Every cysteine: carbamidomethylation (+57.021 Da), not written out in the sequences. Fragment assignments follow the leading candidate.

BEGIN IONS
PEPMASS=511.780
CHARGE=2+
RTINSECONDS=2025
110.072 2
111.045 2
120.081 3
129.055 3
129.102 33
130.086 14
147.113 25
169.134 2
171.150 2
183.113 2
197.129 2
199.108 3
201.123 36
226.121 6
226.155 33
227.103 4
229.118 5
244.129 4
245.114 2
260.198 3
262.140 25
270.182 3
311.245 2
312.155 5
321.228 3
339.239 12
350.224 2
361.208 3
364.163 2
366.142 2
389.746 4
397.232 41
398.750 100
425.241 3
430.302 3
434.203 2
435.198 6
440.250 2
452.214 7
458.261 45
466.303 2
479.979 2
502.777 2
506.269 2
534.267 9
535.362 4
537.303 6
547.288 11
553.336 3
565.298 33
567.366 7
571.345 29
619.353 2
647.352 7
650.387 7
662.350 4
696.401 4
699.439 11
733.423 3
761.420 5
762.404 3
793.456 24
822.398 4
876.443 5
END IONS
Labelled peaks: 129.102 (y1-H2O), 130.086 (y1-NH3), 147.113 (y1), 169.134 (int(PV-CO)), 197.129 (int(PV)), 226.155 (int(PK)), 244.129 (y2-H2O), 245.114 (y2-NH3), 262.140 (y2), 312.155 (int(PVD)), 339.239 (int(PKL)), 350.224 (y6^2), 361.208 (y3), 389.746 (y7-H2O^2), 398.750 (y7^2), 425.241 (int(LPVD)), 434.203 (b4-H2O), 440.250 (y4-H2O), 452.214 (b4), 458.261 (y4), 502.777 (p-H2O^2), 535.362 (int(PKLPV)), 537.303 (a5), 547.288 (b5-H2O), 553.336 (y5-H2O), 565.298 (b5), 571.345 (y5), 650.387 (int(PKLPVD)), 662.350 (b6), 699.439 (y6), 733.423 (a7), 761.420 (b7), 876.443 (b8)
Best hit: (-17.03)-QDPKLPVDK
Est. probability: 99%
Modifications: cyclisation to pyroglutamate on the N-terminus
Formula: C46H75N11O15
Calculated monoisotopic mass: 1021.5444 Da
Source protein: ADP-ribosylation factor-binding protein GGA2 (GGA2, Q9UJY4)

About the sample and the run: The sample is from Homo sapiens. Enzymatic digestion was performed using trypsin. The peptide ions were fragmented by HCD.